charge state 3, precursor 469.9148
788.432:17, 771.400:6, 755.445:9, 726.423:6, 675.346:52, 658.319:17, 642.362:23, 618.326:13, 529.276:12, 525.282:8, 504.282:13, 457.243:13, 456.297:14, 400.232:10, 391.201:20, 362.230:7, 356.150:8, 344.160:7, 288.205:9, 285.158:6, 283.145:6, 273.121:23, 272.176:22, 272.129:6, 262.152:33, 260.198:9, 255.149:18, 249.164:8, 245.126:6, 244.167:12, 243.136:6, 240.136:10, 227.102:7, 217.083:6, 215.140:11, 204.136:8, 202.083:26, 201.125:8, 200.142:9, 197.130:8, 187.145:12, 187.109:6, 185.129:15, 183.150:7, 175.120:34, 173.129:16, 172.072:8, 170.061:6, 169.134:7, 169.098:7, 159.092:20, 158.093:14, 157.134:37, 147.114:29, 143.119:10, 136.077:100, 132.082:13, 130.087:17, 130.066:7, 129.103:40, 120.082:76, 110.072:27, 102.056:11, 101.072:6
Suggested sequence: ALSNAYIGNLESR
P(correct): 99%
Backbone bonds with an ion: 8 of 12
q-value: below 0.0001
Protein match: Cytochrome c oxidase subunit Va (COX5, Q5APK5)
Position in protein: 39-51
Species: Candida albicans
Neutral mass: 1406.723 Da
Peak annotations: [(102.056, "imm E"), (136.077, "imm Y"), (157.134, "a(2)"), (158.093, "y(1)-NH3"), (175.120, "y(1)"), (185.129, "b(2)"), (244.167, "a(3)"), (245.126, "y(2)-NH3"), (262.152, "y(2)"), (273.121, "internal SNA"), (285.158, "internal IGN"), (457.243, "b(5)"), (504.282, "y(4)"), (618.326, "y(5)"), (658.319, "y(6)-NH3"), (675.346, "y(6)"), (771.400, "y(7)-NH3"), (788.432, "y(7)")]

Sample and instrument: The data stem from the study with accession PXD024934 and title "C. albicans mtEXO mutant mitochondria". The biological source of the sample is Candida albicans. Experimental condition: material: isolated mitochondria; extract: FASP trypsin digest. Protease used: trypsin. Note that the data were acquired on LTQ Orbitrap Elite with HCD fragmentation.